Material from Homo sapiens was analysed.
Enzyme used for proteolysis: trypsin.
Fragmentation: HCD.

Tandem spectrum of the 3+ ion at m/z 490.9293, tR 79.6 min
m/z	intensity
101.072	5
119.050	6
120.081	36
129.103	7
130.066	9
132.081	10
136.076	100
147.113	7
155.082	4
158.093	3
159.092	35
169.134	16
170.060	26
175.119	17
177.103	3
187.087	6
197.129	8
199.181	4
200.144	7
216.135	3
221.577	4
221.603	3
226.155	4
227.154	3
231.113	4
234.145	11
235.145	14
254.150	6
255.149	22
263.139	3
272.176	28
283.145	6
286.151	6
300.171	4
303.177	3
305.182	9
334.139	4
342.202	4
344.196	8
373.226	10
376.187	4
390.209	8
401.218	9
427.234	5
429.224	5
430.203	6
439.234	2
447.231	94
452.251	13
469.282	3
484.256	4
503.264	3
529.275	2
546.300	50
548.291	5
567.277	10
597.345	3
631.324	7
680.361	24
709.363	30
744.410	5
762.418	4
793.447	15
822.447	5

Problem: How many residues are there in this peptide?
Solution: 13 amino acid residues.

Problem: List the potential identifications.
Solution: FGPVFTLYVGSQR - 99%

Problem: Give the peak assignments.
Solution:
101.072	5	imm. Q
119.050	6	?
120.081	36	imm. F
129.103	7	?
130.066	9	?
132.081	10	?
136.076	100	imm. Y
147.113	7	?
155.082	4	int(GP)
158.093	3	y1-NH3
159.092	35	?
169.134	16	int(PV-CO)
170.060	26	?
175.119	17	y1
177.103	3	a2
187.087	6	b2-H2O
197.129	8	int(PV)
199.181	4	?
200.144	7	?
216.135	3	?
221.577	4	?
221.603	3	?
226.155	4	?
227.154	3	?
231.113	4	?
234.145	11	?
235.145	14	int(YV-CO)
254.150	6	int(GPV)
255.149	22	?
263.139	3	int(YV)
272.176	28	?
283.145	6	?
286.151	6	y2-NH3
300.171	4	?
303.177	3	y2
305.182	9	?
334.139	4	?
342.202	4	?
344.196	8	int(PVF)
373.226	10	a4
376.187	4	?
390.209	8	y3
401.218	9	b4
427.234	5	?
429.224	5	y4-H2O
430.203	6	y4-NH3
439.234	2	?
447.231	94	y4
452.251	13	?
469.282	3	?
484.256	4	?
503.264	3	?
529.275	2	y5-NH3
546.300	50	y5
548.291	5	b5
567.277	10	?
597.345	3	?
631.324	7	b6-H2O
680.361	24	?
709.363	30	y6
744.410	5	b7-H2O
762.418	4	b7
793.447	15	?
822.447	5	y7

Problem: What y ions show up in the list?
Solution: y1, y2, y3, y4, y5, y6 and y7.

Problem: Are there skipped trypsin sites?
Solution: None were missed.

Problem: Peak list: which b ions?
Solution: b4, b5 and b7.